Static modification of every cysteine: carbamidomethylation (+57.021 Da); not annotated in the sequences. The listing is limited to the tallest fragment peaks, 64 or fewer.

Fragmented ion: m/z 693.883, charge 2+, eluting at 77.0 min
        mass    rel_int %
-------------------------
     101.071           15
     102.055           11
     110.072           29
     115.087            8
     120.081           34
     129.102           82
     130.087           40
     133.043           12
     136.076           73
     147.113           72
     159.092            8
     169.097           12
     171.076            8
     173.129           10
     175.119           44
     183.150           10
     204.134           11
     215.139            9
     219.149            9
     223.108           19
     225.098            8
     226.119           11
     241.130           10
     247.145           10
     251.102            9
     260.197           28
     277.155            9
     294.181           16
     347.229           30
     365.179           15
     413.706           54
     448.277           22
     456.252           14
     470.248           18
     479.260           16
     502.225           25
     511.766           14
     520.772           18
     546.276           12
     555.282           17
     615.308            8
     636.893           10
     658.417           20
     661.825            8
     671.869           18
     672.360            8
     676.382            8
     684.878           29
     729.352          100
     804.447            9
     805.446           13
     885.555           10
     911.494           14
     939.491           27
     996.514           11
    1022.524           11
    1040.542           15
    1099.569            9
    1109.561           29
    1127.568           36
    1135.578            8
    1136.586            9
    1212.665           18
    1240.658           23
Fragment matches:
ion	m/z
b6	729.352
y1-H2O	129.102
y1	147.113
b7^2	413.706
y1-NH3	130.087
b10	1127.568
y3	347.229
b10-H2O	1109.561
prec-H2O^2	684.878
y2	260.197
b8	939.491
b4	502.225
b11	1240.658
y4	448.277
y6	658.417
a11	1212.665
b8^2	470.248
b9^2	520.772
b10-H2O^2	555.282
b9	1040.542
b6^2	365.179
a8	911.494
b9-H2O^2	511.766
imm E	102.055
b9-H2O	1022.524
b2-NH3	241.130
a10	1099.569
int. LT	215.139
b5	615.308
Best match: TREDLNPLTSIK
Estimated confidence: 0.99
Molecular formula: C59H103N17O21; Calculated mass: 1385.7514 Da; Backbone bonds with an ion: 8 of 11; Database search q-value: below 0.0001; Precursor neutral mass: 1385.751 Da; Order taken from the database: T1-D4

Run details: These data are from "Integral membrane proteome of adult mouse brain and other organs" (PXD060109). The sample derives from Mus musculus. Sample conditions: genotype: wild type; material: lung; extract: integral membrane fraction (carbonate-extracted); time: adult. The proteins were cleaved with trypsin.